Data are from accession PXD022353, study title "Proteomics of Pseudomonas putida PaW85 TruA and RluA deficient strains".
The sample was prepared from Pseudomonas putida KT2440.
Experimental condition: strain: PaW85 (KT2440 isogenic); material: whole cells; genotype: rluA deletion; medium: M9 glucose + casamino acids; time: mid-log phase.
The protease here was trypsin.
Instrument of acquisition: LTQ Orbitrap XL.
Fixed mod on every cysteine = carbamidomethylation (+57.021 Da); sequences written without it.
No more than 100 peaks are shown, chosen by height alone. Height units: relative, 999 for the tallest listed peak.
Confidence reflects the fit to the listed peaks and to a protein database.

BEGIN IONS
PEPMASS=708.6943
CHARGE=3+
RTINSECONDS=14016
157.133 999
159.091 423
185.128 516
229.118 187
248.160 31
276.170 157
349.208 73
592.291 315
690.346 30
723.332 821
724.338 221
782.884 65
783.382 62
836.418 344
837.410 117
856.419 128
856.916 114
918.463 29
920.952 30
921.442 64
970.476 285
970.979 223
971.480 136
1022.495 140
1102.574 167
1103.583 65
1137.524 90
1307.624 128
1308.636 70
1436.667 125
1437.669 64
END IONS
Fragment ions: 157.133 (a2), 159.091 (immonium W), 185.128 (b2), 229.118 (VE internal), 248.160 (y2), 276.170 (FK internal), 349.208 (y3), 592.291 (y5), 723.332 (y6), 724.338 (y6 isotope), 782.884 (y13++), 783.382 (y13++ isotope), 836.418 (y7), 856.419 (y14++), 856.916 (y14++ isotope), 970.476 (y16++), 970.979 (y16++ isotope), 971.480 (y16++ 2nd isotope), 1022.495 (y8), 1102.574 (b10), 1103.583 (b10 isotope), 1137.524 (y9), 1307.624 (y11), 1308.636 (y11 isotope), 1436.667 (y12), 1437.669 (y12 isotope)
Likeliest peptide: AIVEFKEGLDWLMNETTK, probability 99%
Calculated monoisotopic mass: 2123.0609 Da; Precursor error: +0.1 ppm; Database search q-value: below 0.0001